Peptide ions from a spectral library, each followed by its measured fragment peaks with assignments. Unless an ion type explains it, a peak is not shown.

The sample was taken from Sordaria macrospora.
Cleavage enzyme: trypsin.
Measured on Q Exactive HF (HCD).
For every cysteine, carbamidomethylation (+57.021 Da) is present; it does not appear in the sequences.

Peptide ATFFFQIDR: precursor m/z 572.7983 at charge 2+
- 86.097 ... 999 (L/I immonium)
- 101.072 ... 42 (Q immonium)
- 120.081 ... 878 (F immonium)
- 145.097 ... 184 (a2+)
- 155.082 ... 165 (b2-H2O+)
- 158.093 ... 38 (y1-NH3+)
- 173.092 ... 165 (b2+)
- 175.120 ... 327 (y1+)
- 302.150 ... 157 (b3-H2O+)
- 403.230 ... 52 (y3+)
- 531.289 ... 138 (y4+)
- 678.358 ... 345 (y5+)
- 825.426 ... 249 (y6+)
- 972.490 ... 115 (y7+)
Certainty: 90%

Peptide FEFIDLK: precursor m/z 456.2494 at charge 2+
- 84.045 ... 17 (E-H2O immonium)
- 84.082 ... 56 (K-NH3 immonium)
- 86.097 ... 120 (L/I immonium)
- 102.056 ... 48 (E immonium)
- 120.081 ... 999 (F immonium)
- 129.103 ... 103 (y1-H2O+)
- 130.087 ... 57 (y1-NH3+)
- 147.113 ... 138 (y1+)
- 201.124 ... 28 (int(ID-CO))
- 229.118 ... 37 (int(ID))
- 233.165 ... 84 (int(FI-CO))
- 242.187 ... 34 (y2-H2O+)
- 249.124 ... 377 (a2+)
- 260.198 ... 247 (y2+)
- 261.161 ... 40 (int(FI))
- 277.119 ... 141 (b2+)
- 375.225 ... 118 (y3+)
- 376.187 ... 170 (int(FID))
- 424.193 ... 14 (b3+)
- 488.310 ... 36 (y4+)
- 505.234 ... 26 (int(EFID))
- 635.378 ... 99 (y5+)
- 764.422 ... 25 (y6+)
Certainty: 99%

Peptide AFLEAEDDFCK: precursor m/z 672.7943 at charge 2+
- 120.081 ... 999 (F immonium)
- 129.103 ... 334 (y1-H2O+)
- 130.087 ... 126 (y1-NH3+)
- 147.113 ... 139 (y1+)
- 191.118 ... 685 (a2+)
- 215.140 ... 150 (int(LE-CO))
- 219.114 ... 583 (b2+)
- 233.166 ... 59 (int(FL-CO))
- 243.135 ... 168 (int(LE))
- 261.160 ... 37 (int(FL))
- 307.145 ... 324 (y2+)
- 332.198 ... 65 (b3+)
- 431.143 ... 44 (int(AEDD))
- 454.212 ... 199 (y3+)
- 569.239 ... 71 (y4+)
- 684.263 ... 59 (y5+)
- 813.299 ... 66 (y6+)
- 884.347 ... 316 (y7+)
- 995.364 ... 65 (y8-H2O+)
- 1013.396 ... 260 (y8+)
- 1126.485 ... 59 (y9+)
Certainty: 99%